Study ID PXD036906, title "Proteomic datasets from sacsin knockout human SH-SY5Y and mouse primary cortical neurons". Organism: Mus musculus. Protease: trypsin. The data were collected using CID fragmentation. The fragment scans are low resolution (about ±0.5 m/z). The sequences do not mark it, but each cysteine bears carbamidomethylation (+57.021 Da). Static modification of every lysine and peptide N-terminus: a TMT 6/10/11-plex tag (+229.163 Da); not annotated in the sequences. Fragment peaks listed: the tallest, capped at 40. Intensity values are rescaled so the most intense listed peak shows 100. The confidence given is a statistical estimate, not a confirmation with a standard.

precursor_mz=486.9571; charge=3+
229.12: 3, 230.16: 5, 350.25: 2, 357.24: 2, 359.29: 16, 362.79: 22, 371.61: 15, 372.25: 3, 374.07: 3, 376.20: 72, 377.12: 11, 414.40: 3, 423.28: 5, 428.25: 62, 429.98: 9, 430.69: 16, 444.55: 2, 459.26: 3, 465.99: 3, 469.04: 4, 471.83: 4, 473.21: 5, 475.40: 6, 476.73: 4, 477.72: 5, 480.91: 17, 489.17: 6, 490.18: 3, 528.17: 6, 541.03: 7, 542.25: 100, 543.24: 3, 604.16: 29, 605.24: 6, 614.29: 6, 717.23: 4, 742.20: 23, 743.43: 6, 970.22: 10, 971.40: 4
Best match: AEPSQLDIK
Estimated probability: 99%
Modified residues: only the fixed ones
Chemical formula: C59[13C]8H113N13[15N]2O20
Theoretical neutral mass: 1457.8495 Da
Precursor mass error: -0.0 ppm
Order taken from the database: A1-E2, P3-S4
Fragment matches:
| m/z | ion |
|---|---|
| 542.25 | b8^2 |
| 376.20 | y1 |
| 428.25 | b6^2 |
| 604.16 | y3 |
| 742.20 | b5 |
| 362.79 | b5-18^2 |
| 480.91 | p-18^3 |
| 359.29 | y4^2 |
| 371.61 | b5^2 |
| 377.12 | y1 13C |
| 970.22 | b7 |
| 429.98 | b2 |
| 614.29 | b4 |
| 489.17 | y2 |
| 605.24 | y3 13C |
| 423.28 | y5^2 |
| 717.23 | y4 |
| 476.73 | b7-18^2 |
| 971.40 | b7 13C |
| 490.18 | y2 13C |